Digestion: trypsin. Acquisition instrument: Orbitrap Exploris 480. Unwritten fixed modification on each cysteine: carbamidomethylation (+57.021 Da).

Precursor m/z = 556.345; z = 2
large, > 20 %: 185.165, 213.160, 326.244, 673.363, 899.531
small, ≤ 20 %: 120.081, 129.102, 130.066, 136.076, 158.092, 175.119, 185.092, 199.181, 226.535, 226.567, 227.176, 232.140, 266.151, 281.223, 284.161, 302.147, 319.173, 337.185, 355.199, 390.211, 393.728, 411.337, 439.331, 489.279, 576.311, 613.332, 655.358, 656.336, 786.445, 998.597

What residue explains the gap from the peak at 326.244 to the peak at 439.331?
The residue matching the gap of 113.087 is leucine or isoleucine (L/I), residue mass 113.084.

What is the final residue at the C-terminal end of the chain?
It is arginine (R).

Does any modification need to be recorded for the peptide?
Nope.

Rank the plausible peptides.
  IVLLPSVASGR (prob. 0.99)

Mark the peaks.
* 158.092 = y1-NH3
* 175.119 = y1
* 185.092 = internal PS
* 185.165 = a2
* 199.181 = internal LL-CO
* 213.160 = b2
* 227.176 = internal LL
* 232.140 = y2
* 266.151 = internal PSV-H2O
* 284.161 = internal PSV
* 302.147 = y3-NH3
* 319.173 = y3
* 326.244 = b3
* 337.185 = y7 2+
* 355.199 = internal PSVA
* 390.211 = y4
* 393.728 = y8 2+
* 439.331 = b4
* 489.279 = y5
* 576.311 = y6
* 655.358 = y7-H2O
* 656.336 = y7-NH3
* 673.363 = y7
* 786.445 = y8
* 899.531 = y9
* 998.597 = y10

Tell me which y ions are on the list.
y1, y2, y3, y4, y5, y6, y7, y8, y9 and y10.